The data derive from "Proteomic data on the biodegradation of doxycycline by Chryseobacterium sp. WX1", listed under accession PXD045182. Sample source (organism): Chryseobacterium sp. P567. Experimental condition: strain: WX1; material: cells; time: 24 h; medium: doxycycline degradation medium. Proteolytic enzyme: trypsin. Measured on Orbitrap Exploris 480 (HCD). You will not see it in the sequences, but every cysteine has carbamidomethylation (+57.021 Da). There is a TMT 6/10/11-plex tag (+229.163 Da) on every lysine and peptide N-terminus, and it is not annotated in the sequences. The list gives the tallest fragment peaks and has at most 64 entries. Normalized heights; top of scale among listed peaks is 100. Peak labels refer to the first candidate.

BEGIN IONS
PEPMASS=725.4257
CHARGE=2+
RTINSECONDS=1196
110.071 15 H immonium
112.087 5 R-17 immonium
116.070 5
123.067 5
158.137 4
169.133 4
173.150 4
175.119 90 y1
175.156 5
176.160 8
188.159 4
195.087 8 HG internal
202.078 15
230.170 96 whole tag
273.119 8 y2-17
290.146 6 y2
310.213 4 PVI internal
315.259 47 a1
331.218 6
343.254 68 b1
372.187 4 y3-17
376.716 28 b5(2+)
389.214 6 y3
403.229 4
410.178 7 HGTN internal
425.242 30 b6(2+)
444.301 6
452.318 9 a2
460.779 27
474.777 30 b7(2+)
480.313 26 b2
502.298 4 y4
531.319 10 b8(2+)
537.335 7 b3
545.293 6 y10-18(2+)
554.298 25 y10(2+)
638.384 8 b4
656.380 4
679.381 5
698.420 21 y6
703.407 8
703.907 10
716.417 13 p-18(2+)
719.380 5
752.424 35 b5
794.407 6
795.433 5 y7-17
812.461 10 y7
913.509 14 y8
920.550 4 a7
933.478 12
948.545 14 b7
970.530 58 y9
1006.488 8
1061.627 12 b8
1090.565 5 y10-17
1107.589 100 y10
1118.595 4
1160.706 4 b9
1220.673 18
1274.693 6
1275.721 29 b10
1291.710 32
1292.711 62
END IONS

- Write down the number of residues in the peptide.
  The peptide has 11 residues.

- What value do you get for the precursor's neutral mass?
  1448.837 Da [(m/z − 1.00728) × 2].

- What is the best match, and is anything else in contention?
  IHGTNPVIVDR [near certain, 99%]